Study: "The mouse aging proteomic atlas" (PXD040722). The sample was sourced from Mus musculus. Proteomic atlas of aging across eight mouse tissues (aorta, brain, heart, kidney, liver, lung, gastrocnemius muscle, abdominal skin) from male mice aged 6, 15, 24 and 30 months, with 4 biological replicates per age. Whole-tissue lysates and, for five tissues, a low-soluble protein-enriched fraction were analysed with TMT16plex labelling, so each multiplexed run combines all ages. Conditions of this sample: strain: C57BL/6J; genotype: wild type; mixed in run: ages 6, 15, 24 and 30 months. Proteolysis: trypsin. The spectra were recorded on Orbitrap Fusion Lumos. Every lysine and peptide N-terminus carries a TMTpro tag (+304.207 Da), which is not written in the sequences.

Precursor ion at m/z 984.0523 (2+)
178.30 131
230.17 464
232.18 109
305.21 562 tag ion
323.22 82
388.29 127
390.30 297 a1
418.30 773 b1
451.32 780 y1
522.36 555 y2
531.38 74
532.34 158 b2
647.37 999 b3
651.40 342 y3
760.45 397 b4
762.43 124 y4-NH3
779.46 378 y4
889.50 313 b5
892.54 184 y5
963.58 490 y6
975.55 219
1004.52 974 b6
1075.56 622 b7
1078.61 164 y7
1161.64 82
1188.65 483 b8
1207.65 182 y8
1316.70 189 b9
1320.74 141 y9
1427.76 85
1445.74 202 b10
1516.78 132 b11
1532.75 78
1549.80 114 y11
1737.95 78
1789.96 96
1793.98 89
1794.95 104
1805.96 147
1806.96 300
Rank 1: LNDLEDALQQ[+0.9840]AK (prob. 0.99)
Modifications: deamidation on Q10 | Elemental formula: C73[13C]14H145N17[15N]4O29 | Theoretical neutral mass: 1966.0868 Da | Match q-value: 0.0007 | Organism: Homo sapiens | Measured neutral mass: 1966.090 Da | Residues the ladder does not order: none